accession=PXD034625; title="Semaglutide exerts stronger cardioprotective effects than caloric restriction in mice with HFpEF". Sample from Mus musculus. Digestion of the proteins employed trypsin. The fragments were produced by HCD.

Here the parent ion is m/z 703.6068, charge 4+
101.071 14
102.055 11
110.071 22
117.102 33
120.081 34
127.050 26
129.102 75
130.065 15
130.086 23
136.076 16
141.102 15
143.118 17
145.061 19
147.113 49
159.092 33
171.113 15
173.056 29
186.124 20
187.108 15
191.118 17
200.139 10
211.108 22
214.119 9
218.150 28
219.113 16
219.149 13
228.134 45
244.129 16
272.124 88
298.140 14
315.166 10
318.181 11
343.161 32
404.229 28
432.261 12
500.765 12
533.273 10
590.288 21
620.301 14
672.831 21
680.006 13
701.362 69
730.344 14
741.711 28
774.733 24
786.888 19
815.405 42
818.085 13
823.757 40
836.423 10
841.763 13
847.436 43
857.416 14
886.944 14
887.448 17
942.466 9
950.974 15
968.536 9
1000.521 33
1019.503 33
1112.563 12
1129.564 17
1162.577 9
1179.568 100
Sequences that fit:
1. GDVAFVK(cam)HQTVLDNTEGKNPAEWAK - 0.60
2. GDVAFVKH(cam)QTVLDNTEGKNPAEWAK - 0.25
Precursor neutral mass: 2810.398 Da
Ions assigned, assuming the first: 272.12 -> b3 | 129.10 -> y1-H2O | 701.36 -> y6 | 147.11 -> y1 | 847.44 -> y22+++ | 815.41 -> y7 | 823.76 -> y21+++ | 120.08 -> F immonium | 1019.50 -> y18++ | 159.09 -> W immonium | 1000.52 -> y9 | 343.16 -> b4 | 173.06 -> b2 | 404.23 -> y3 | 218.15 -> y2 | 741.71 -> y19+++ | 774.73 -> y20+++ | 130.09 -> y1-NH3 | 110.07 -> H immonium | 672.83 -> y12++ | 186.12 -> internal GK | 786.89 -> y14++ | 145.06 -> a2 | 1129.56 -> y10 | 143.12 -> internal VA-CO | 887.45 -> y16++ 13C | 191.12 -> internal AF-CO | 219.11 -> internal AF | 244.13 -> a3 | 171.11 -> internal VA | 950.97 -> y17++ | 730.34 -> y13++ | 101.07 -> Q immonium | 298.14 -> internal PAE | 886.94 -> y16++ | 680.01 -> y18+++ | 432.26 -> internal FVK(cam) | 500.77 -> y9++ | 318.18 -> internal VAF | 102.06 -> E immonium | 200.14 -> y2-H2O | 836.42 -> y15++ | 315.17 -> a4 | 533.27 -> y4 | 942.47 -> y17-NH3++